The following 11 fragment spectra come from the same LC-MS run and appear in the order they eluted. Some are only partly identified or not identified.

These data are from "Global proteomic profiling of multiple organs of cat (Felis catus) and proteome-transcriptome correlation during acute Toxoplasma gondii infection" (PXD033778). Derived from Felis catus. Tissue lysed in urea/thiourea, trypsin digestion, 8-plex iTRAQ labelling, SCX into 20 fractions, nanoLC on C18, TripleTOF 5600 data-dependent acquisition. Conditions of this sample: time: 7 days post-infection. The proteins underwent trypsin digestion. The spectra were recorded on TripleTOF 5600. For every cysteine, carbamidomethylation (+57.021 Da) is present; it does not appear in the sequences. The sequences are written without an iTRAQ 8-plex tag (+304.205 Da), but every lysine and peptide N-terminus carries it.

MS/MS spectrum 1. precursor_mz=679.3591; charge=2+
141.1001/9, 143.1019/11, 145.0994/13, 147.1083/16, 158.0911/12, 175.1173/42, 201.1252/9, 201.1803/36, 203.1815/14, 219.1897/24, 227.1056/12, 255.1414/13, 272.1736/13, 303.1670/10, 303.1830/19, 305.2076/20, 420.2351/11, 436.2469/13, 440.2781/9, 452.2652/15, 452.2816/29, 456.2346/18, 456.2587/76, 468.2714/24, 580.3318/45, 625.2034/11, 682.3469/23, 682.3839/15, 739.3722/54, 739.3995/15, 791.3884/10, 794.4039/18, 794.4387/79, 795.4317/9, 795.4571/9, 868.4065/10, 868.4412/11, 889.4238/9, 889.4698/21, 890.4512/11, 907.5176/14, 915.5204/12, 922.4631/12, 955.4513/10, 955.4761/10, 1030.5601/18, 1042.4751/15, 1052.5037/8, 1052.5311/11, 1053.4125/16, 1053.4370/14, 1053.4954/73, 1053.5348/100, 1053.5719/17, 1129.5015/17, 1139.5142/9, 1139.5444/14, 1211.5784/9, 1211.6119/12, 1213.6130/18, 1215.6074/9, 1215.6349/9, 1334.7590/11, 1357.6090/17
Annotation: y1 +R (175.1173), y8 (922.4631), b1 +M (436.2469), b6 (955.4761), y1-NH3 (158.0911)
Matches: {"MTMSSLVER": "good, 90%"}

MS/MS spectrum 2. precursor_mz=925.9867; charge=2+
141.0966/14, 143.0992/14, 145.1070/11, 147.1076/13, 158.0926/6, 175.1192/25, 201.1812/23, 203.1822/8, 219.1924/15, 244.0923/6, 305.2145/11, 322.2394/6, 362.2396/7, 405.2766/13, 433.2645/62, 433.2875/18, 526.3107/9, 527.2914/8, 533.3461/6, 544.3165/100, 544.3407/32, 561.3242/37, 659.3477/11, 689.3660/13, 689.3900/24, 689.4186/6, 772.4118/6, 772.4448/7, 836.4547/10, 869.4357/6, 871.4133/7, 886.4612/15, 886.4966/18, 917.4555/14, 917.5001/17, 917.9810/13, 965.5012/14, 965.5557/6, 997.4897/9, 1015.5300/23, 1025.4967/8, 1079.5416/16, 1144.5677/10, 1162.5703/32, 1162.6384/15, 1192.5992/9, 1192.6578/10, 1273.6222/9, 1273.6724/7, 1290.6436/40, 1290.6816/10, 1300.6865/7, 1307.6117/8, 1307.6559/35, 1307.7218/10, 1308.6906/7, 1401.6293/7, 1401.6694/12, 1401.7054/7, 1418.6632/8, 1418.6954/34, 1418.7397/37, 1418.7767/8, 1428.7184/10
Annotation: y1 +R (175.1192), y4 +QQL (544.3165), y5 +D (659.3477), y6 +L (772.4448), y7 +N (886.4612), y8 +E (1015.5300), y9 +F (1162.5703), y10 +Q (1290.6436), y11 +Q (1418.6954), b1 +Q (433.2645), b2 +Q (561.3242), b3 +Q (689.3900), b4 +F (836.4547), b5 +E (965.5012), b6 +N (1079.5416), b8 +LD (1307.6559), y1-NH3 (158.0926), y4-H2O (526.3107), y4-NH3 (527.2914), y7-NH3 (869.4357), y8-H2O (997.4897), y9-H2O (1144.5677), y10-NH3 (1273.6222), y11-NH3 (1401.6694), a1 (405.2766), precursor-NH3++ (917.4555), EN internal (244.0923), cleaved tag (305.2145)
Matches: {"QQQFENLDQQLR": "firm, 99%"}

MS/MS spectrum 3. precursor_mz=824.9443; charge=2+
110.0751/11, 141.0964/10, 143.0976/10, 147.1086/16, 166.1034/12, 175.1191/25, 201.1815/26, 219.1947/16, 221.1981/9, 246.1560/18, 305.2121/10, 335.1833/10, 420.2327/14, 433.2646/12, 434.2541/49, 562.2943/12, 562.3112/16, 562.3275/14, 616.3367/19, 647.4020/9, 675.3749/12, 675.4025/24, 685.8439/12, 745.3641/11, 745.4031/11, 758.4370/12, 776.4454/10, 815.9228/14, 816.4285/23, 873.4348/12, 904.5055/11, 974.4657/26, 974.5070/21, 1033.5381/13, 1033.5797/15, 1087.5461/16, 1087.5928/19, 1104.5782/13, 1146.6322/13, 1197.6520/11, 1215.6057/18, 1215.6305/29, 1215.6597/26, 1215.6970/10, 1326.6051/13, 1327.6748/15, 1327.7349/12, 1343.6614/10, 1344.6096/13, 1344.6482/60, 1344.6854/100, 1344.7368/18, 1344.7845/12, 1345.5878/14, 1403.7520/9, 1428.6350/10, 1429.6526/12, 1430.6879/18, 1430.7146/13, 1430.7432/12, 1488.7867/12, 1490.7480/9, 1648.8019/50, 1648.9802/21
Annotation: y1 +R (175.1191), y2 +A (246.1560), y5 +LQE (616.3367), y7 +QE (873.4348), y8 +T (974.5070), y9 +L (1087.5928), y10 +Q (1215.6305), b1 +E (434.2541), b2 +Q (562.3112), b3 +L (675.4025), b4 +T (776.4454), b5 +Q (904.5055), b6 +E (1033.5381), b7 +L (1146.6322), b9 +QE (1403.7520), b4-H2O (758.4370), a3 (647.4020), precursor-H2O++ (815.9228), precursor-NH3++ (816.4285), cleaved tag (305.2121)
Matches: {"EQLTQELQEAR": "firm, 99%"}

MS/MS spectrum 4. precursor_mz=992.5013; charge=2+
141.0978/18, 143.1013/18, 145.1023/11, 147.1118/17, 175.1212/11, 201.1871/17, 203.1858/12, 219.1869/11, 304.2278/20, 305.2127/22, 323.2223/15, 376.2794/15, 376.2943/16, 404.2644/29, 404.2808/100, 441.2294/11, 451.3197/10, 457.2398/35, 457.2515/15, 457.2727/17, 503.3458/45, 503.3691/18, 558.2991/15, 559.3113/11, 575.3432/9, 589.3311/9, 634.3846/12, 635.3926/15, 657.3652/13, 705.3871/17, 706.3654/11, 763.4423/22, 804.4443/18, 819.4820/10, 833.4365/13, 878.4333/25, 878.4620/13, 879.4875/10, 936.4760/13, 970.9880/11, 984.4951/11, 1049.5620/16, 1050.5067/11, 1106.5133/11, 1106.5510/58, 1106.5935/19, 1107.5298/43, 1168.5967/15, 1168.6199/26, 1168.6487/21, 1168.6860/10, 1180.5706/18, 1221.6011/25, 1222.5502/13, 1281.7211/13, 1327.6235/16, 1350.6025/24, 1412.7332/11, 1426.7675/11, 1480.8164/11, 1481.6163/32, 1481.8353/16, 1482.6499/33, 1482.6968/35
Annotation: y1 +R (175.1212), y5 (457.2515), y6 +T (558.2991), y7 +V (657.3652), y8 +F (804.4443), y11 +GNM (1106.5510), y13 +ED (1350.6025), b1 +V (404.2808), b2 +V (503.3458), b3 +M (634.3846), b4 +E (763.4423), b5 +D (878.4620), b8 +GNM (1180.5706), b9 +F (1327.6235), a1 (376.2794), cleaved tag (305.2127)
Matches: {"VVMEDGNMFVTPGAGR": "firm, 99%"}

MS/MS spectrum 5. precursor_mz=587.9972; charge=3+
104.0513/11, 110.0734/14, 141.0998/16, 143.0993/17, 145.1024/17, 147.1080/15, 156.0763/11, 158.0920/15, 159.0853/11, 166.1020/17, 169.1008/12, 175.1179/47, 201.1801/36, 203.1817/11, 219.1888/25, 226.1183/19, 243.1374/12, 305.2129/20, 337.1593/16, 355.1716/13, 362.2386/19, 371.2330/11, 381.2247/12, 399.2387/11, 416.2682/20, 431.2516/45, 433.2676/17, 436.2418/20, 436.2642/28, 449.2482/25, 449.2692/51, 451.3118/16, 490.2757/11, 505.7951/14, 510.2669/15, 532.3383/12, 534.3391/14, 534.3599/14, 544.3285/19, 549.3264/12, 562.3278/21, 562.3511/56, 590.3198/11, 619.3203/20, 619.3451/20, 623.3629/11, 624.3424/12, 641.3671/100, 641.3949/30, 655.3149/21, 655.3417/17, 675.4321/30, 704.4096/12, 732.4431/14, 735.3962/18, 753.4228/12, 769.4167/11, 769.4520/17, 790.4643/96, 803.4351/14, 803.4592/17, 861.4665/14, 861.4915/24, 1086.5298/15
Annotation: y1 +R (175.1179), y3 +PV (371.2330), b1 +Q (433.2676), b3 +EG (619.3451), b5 +LA (803.4592), y1-NH3 (158.0920), cleaved tag (305.2129)
Matches: {"QEGLAFGAELAPVR": "tentative, 60%", "anything else": "tentative, 40%"}

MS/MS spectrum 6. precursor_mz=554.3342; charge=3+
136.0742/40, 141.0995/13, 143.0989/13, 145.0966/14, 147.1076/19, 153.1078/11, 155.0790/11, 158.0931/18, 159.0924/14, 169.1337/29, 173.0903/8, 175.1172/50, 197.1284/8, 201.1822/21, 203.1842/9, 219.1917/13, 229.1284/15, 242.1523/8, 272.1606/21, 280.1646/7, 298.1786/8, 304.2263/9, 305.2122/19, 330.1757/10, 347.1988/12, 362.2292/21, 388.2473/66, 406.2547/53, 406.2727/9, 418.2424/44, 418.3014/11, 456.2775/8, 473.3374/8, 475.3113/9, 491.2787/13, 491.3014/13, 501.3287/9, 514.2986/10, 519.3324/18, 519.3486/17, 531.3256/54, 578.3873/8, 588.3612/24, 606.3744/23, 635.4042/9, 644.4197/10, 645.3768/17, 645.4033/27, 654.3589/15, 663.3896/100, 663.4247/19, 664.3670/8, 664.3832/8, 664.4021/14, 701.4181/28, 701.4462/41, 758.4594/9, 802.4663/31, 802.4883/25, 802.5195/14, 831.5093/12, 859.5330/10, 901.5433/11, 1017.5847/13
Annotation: y1 +R (175.1172), y3 +TA (347.1988), y4 +A (418.2424), y5 +L (531.3256), y6 +L (644.4197), y7 +G (701.4181), y8 +T (802.4883), y9 +V (901.5433), b1 +T (406.2547), b2 +L (519.3486), b3 +S (606.3744), b4 +G (663.3896), b6 +PV (859.5330), b8 +TG (1017.5847), y1-NH3 (158.0931), y2-NH3 (229.1284), y3-NH3 (330.1757), y5-NH3 (514.2986), b2-H2O (501.3287), b3-H2O (588.3612), b4-H2O (645.3768), a3 (578.3873), a4 (635.4042), AT-CO internal (145.0966), PV-CO internal (169.1337), AT internal (173.0903), PV internal (197.1284), TGL internal (272.1606), cleaved tag (305.2122)
Matches: {"TLSGPVTGLLATAR": "firm, 99%"}

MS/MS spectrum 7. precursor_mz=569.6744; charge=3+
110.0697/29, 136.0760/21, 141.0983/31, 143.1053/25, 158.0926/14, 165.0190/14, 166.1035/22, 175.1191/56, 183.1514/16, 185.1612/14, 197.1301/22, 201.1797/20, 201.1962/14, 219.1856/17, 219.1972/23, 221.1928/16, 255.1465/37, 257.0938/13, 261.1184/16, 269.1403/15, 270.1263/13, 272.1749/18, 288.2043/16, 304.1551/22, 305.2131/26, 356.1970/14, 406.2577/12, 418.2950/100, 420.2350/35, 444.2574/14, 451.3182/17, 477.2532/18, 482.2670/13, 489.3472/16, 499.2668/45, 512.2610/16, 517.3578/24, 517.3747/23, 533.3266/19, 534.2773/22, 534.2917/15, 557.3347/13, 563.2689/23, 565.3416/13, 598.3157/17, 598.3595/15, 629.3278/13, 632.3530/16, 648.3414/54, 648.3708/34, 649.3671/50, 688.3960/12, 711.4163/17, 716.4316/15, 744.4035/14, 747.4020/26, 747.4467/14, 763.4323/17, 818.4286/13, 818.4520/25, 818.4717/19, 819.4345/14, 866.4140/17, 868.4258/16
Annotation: y1 +R (175.1191), y2 +L (288.2043), y5 +PYT (649.3671), b1 +L (418.2950), b2 +V (517.3578), y1-NH3 (158.0926), imm Y (136.0760), cleaved tag (305.2131)
Matches: {"LVVSQLNPYTLR": "good, 90%"}

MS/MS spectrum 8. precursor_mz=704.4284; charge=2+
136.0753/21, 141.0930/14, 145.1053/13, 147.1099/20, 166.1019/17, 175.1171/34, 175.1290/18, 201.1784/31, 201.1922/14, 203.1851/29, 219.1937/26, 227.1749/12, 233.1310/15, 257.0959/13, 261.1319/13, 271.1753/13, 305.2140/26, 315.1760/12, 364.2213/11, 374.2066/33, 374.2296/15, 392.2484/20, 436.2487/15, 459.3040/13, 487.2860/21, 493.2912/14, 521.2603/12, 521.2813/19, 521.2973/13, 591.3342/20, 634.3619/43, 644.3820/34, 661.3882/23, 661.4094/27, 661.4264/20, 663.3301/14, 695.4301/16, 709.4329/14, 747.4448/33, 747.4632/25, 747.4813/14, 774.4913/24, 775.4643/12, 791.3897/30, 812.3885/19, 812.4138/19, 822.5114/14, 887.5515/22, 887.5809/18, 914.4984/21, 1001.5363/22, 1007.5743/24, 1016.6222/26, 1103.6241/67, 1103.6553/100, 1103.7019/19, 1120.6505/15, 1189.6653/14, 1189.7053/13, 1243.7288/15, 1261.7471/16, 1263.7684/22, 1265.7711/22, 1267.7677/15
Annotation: y1 +R (175.1171), y7 (887.5809), y8 +E (1016.6222), b1 +S (392.2484), b2 +E (521.2813), b6 (1007.5743), b7 +L (1120.6505), y2-NH3 (271.1753), a2 (493.2912), precursor-H2O++ (695.4301), cleaved tag (305.2140)
Matches: {"SEM[Oxidation]LLLLLR": "fair, 80%", "SELM[Oxidation]LLLLR": "speculative, 10%"}
These differ by one swap of neighbours.

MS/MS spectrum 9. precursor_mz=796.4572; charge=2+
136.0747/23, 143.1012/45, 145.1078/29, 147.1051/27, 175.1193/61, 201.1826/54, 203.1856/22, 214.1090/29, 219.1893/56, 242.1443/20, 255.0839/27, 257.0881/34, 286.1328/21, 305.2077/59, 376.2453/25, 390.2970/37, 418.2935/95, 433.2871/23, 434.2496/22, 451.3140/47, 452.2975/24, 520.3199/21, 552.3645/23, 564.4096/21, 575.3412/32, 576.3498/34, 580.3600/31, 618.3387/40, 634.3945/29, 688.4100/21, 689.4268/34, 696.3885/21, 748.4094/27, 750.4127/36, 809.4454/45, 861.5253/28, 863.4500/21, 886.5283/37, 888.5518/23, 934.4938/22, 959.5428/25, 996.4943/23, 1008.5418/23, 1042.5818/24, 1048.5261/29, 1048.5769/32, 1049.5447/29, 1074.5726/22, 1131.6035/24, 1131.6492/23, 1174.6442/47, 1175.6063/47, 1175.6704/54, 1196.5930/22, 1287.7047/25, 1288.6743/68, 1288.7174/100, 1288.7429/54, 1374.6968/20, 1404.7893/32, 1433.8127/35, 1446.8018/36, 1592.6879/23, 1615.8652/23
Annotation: y1 +R (175.1193), y5 (618.3387), y10 (1174.6442), b1 +I (418.2935), b4 +TDN (748.4094), a1 (390.2970)
Matches: {"ITDNLLQLMAR": "fair, 65%", "RRLTGAGGAWSR": "speculative, 15%", "anything else": "speculative, 20%"}
The fragments do not clearly separate these candidates.

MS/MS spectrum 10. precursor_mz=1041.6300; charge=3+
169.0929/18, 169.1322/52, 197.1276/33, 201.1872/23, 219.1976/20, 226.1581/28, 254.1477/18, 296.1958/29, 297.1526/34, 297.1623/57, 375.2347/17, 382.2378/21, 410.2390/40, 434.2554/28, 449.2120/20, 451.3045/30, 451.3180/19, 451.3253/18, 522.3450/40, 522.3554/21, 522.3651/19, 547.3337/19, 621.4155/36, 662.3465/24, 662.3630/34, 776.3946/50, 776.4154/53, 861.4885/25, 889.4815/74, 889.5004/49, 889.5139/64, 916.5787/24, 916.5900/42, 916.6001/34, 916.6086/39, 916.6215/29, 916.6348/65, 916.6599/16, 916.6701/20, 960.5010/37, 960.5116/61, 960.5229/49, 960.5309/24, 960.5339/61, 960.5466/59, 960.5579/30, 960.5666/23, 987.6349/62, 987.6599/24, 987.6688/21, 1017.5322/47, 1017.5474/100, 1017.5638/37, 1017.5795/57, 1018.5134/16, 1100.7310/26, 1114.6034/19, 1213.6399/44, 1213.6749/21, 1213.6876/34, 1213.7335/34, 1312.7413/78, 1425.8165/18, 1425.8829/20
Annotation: y1 +K (451.3180), y2 +A (522.3554), y3 +V (621.4155), y6 +PVV (916.6086), y7 +A (987.6599), y8 +I (1100.7310), b1 +E (434.2554), b2 +I (547.3337), b3 +D (662.3630), b4 +N (776.4154), b5 +L (889.5004), b6 +A (960.5309), b7 +G (1017.5474), b8 +P (1114.6034), b9 +V (1213.6749), b10 +V (1312.7413), b11 +L (1425.8165), GPV internal (254.1477), PVV internal (296.1958), PAQL internal (410.2390)
Matches: {"EIDNLAGPVVLSTPAQLIAPVVVAK": "firm, 99%"}

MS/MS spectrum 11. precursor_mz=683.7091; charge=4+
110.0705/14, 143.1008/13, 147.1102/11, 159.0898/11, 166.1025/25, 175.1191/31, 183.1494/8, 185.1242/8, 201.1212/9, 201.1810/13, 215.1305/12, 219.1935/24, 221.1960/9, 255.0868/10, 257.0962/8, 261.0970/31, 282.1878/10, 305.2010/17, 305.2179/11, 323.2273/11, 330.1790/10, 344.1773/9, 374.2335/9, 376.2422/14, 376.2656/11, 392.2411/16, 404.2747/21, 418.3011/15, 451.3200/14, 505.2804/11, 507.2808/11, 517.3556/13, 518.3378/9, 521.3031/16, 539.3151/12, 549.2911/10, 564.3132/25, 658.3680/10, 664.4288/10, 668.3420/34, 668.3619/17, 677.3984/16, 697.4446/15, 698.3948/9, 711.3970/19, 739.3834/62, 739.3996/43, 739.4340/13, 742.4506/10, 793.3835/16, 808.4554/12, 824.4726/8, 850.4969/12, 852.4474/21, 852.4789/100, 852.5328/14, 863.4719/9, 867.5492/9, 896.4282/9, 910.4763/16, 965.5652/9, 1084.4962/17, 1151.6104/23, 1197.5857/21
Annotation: y1 +K (451.3200), y3++ +TG (305.2010), b1 +I (418.3011)
Matches: {"IKPLPTKKTGK": "good, 90%"}